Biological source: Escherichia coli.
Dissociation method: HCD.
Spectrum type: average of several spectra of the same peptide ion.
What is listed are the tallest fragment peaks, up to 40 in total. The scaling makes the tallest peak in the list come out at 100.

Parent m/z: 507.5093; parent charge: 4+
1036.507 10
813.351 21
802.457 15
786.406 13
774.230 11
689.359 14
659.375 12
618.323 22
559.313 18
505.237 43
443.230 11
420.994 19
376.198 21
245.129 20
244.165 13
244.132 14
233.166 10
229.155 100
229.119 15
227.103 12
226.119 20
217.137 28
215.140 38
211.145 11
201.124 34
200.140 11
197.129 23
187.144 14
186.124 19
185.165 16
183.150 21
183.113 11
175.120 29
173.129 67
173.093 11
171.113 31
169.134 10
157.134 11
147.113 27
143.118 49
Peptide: AVNPNIRDDELTAIESNR (confidence 90%)
Formula: C83H139N27O32
Bond coverage: 6 of 17
Protein match: RNA polymerase-associated protein RapA (rapA, P60240)
Protein's organism: Escherichia coli
Ion assignments: a2 at 143.118, b2 at 171.113, y1 at 175.120, y3 at 376.198, y4 at 505.237, y5 at 618.323, y6 at 689.359